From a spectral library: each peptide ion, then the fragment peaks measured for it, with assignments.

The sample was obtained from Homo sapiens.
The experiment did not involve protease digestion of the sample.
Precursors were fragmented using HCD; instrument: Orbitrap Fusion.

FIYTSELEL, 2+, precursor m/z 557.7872
  84.044 [28.7] imm(E-H2O)
  84.081 [61.3]
  86.097 [100.0] imm(L/I)
  101.071 [4.3]
  102.055 [20.2] imm(E)
  110.071 [15.0]
  112.087 [4.4]
  115.087 [6.1]
  120.081 [50.0] imm(F)
  129.102 [56.6]
  132.102 [49.6] y1
  136.076 [21.0] imm(Y)
  146.576 [5.0]
  146.584 [6.8]
  146.592 [9.0]
  146.600 [19.1]
  146.608 [34.8]
  146.618 [34.7]
  146.626 [19.3]
  146.634 [9.5]
  146.642 [6.4]
  146.650 [5.7]
  146.657 [4.3]
  146.665 [4.8]
  197.129 [11.0]
  199.181 [5.0]
  233.165 [22.3] a2
  243.135 [28.5] y2-H2O
  261.145 [6.1] y2
  261.161 [13.8] b2
  445.244 [15.1]
  492.241 [5.5]
  500.777 [7.4]
  525.275 [4.1] b4
  535.295 [8.3]
  536.295 [10.3]
  549.322 [4.5]
  555.189 [4.3]
  556.180 [5.4]
  564.417 [4.2]
  566.564 [4.2]
  567.880 [4.6]
  572.711 [4.2]
  580.219 [4.2]
  580.966 [5.9]
  584.576 [5.7]
  587.064 [4.4]
  588.212 [5.5]
  594.045 [4.5]
  595.521 [4.8]
  597.332 [6.7]
  619.457 [4.9]
  628.136 [6.2]
  629.114 [6.2]
  641.073 [4.8]
  659.813 [4.4]
  723.331 [8.7] b6-H2O
  741.347 [10.0] b6
  836.417 [5.1] b7-H2O
  854.427 [18.7] b7
  867.417 [5.6]
  889.479 [11.6]
  965.461 [7.6] b8-H2O
  983.473 [25.5] b8
Certainty: 0.99

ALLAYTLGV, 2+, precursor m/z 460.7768
  86.096 [100.0] imm(L/I)
  118.086 [62.4] y1
  129.102 [59.5]
  136.076 [24.9] imm(Y)
  146.599 [5.4]
  146.608 [9.2]
  146.617 [10.4]
  146.625 [5.4]
  157.097 [9.1] y2-H2O
  157.134 [57.0] a2
  171.113 [6.6] internal LG
  175.108 [94.4] y2
  185.129 [55.4] b2
  187.144 [28.5] internal TL-CO
  197.129 [5.0] internal TL-H2O
  207.113 [8.0] internal AY-CO
  215.139 [25.6] internal TL
  227.176 [4.9] internal LL
  235.108 [9.2] internal AY
  247.108 [10.7] internal YT-H2O
  253.191 [8.3]
  256.166 [3.7]
  265.118 [6.1] internal YT
  268.166 [8.3]
  272.161 [4.7] internal TLG
  288.192 [11.0] y3
  298.213 [35.4] b3
  303.171 [5.4]
  306.145 [4.3]
  310.213 [3.8]
  318.145 [16.5] internal AYT-H2O
  336.156 [8.3] internal AYT
  341.255 [3.9] a4
  348.192 [6.5] internal LAY
  360.192 [5.2]
  369.250 [24.1] b4
  381.250 [9.1]
  389.240 [45.7] y4
  402.237 [5.6]
  416.255 [4.1]
  419.229 [11.8]
  431.229 [10.9]
  449.240 [6.7] internal LAYT
  451.771 [3.7] p-H2O++
  452.286 [8.0]
  487.292 [4.9]
  494.334 [4.9]
  502.266 [3.8]
  504.318 [12.1] a5
  520.277 [4.3]
  532.313 [25.6] b5
  544.314 [4.9]
  552.303 [16.2] y5
  562.324 [5.3]
  565.371 [11.5]
  615.350 [12.2] b6-H2O
  623.339 [5.1] y6
  633.360 [18.4] b6
  690.382 [4.5]
  728.434 [18.0] b7-H2O
  736.423 [10.3] y7
  746.444 [10.5] b7
  785.454 [8.9] b8-H2O
  803.465 [13.7] b8
Certainty: 0.99